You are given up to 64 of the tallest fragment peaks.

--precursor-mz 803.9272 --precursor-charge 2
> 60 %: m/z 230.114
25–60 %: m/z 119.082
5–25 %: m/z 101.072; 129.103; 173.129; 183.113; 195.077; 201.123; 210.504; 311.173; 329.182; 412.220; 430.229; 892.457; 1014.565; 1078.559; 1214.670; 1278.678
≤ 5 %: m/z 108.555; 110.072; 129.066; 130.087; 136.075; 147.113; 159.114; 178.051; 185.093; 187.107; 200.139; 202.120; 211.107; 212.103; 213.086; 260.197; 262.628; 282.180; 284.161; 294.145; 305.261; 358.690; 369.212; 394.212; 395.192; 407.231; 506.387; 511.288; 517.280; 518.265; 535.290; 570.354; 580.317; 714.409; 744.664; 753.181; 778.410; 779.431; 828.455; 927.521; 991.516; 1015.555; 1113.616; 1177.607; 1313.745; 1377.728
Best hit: TQVTVSVNGSVQM(ox)LK
How sure: 99%
Mods: oxidation on M13; Precursor error: +0.1 ppm; Explained intensity: 67%; Cleavages seen: 11 of 14; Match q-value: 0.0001; Species: Cupriavidus necator; Observed mass: 1605.840 Da
Explained peaks: 101.07 [imm. Q], 129.10 [y1-H2O], 130.09 [y1-NH3], 147.11 [y1], 159.11 [internal-VS-CO], 173.13 [internal-VT-CO], 183.11 [internal-VT-H2O], 187.11 [internal-VS], 201.12 [internal-VT], 202.12 [a2], 212.10 [b2-H2O], 213.09 [b2-NH3], 230.11 [b2], 260.20 [y2], 311.17 [b3-H2O], 329.18 [b3], 407.23 [y3], 412.22 [b4-H2O], 430.23 [b4], 511.29 [b5-H2O], 517.28 [y4-H2O], 518.27 [y4-NH3], 535.29 [y4], 580.32 [y11-H2O++], 714.41 [y7-CH4SO], 778.41 [y7], 828.46 [y8-CH4SO], 892.46 [y8], 927.52 [y9-CH4SO], 991.52 [y9], 1078.56 [y10], 1177.61 [y11], 1214.67 [y12-CH4SO], 1278.68 [y12], 1313.75 [y13-CH4SO], 1377.73 [y13]

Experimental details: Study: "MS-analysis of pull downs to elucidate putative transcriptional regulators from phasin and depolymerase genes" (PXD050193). The sample was obtained from Cupriavidus necator H16. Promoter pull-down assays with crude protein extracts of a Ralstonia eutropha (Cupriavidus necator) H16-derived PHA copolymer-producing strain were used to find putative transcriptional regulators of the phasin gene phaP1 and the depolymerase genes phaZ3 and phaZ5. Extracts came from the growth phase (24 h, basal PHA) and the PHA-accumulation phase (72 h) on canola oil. Digestion was done with trypsin. Instrument used: Q Exactive HF. Peaks come from MaxQuant's processed lists, in which most multiply charged fragments are given as 1+.